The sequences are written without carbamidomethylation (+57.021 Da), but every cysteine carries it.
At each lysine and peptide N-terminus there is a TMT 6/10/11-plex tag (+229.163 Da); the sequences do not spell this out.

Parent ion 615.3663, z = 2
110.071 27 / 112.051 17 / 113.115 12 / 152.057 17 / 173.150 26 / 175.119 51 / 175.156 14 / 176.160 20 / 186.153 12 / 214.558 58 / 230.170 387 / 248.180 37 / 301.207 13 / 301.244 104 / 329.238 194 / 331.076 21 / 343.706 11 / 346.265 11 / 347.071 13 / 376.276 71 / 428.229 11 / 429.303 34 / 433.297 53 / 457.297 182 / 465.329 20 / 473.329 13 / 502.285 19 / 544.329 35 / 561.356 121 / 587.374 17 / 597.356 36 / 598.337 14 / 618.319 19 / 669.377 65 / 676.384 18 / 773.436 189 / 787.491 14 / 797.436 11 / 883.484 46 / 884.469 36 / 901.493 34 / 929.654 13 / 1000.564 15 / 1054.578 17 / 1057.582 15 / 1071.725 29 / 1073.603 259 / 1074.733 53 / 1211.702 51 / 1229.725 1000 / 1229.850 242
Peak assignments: 376.276 -> y1 +K, 433.297 -> y2 +G, 561.356 -> y3 +Q, 676.384 -> y4 +D, 773.436 -> y5 +P, 901.493 -> y6 +Q, 329.238 -> b1 +V, 457.297 -> b2 +Q, 669.377 -> b4 +PD, 797.436 -> b5 +Q, 544.329 -> y3-NH3, 883.484 -> y6-H2O, 884.469 -> y6-NH3, 301.244 -> a1, 429.303 -> a2, 1229.725 -> parent, 230.170 -> whole tag
Peptide call: VQPDQGK
Chance of being right: 99%
Next best: n/a
Molecular formula: C48[13C]8H94N12[15N]2O16 | Cleavages seen: 6 of 6 | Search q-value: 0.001 | Species: Homo sapiens | Observed mass: 1228.718 Da | Residues whose order the peaks leave open: none

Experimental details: Sample origin: Homo sapiens. Conditions of this sample: material: esophageal biopsy; multiplexed: Barrett's esophagus, paired adjacent normal and non-Barrett's control biopsies. Peptides were produced with trypsin as the protease. MS instrument: Q Exactive HF-X. Multiply charged fragments may be listed at their singly charged m/z, since the data were charge-deconvoluted.